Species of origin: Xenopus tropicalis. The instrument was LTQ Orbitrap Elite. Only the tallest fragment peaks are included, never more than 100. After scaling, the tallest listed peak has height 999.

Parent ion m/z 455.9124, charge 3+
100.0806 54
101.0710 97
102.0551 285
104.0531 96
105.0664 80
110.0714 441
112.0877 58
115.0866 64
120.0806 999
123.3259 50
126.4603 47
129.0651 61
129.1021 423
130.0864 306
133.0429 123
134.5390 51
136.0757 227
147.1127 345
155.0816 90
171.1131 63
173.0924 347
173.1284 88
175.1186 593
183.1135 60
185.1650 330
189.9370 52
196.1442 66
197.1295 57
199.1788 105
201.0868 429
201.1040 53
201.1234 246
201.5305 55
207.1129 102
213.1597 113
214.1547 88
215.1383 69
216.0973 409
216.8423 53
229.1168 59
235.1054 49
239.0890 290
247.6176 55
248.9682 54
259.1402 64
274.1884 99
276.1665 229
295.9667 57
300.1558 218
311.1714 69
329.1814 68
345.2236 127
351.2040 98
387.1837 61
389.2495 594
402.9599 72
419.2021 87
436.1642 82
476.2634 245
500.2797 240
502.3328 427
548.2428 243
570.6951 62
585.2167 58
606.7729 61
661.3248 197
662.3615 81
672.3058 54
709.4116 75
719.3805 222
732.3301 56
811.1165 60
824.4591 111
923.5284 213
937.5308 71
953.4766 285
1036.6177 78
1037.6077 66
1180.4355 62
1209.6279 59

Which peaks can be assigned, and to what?
175.1186	y1
276.1665	y2
389.2495	y3
502.3328	y4
662.3615	y5
719.3805	y6
953.4766	y8
201.0868	b2
300.1558	b3
500.2797	b5
259.1402	y2-NH3
173.0924	a2
102.0551	imm. E
112.0877	imm. R-NH3
120.0806	imm. F
133.0429	imm. C(cam)

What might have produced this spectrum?
AEVISFGC(cam)IITR
Match confidence: near certain, 99%

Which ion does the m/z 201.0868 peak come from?
Ion b2 is the peak at m/z 201.0868: the first 2 residues (AE), charge 1+.

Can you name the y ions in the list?
y1, y2, y3, y4, y5, y6 and y8.

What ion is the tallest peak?
m/z 120.0806 is imm. F: the immonium ion of phenylalanine.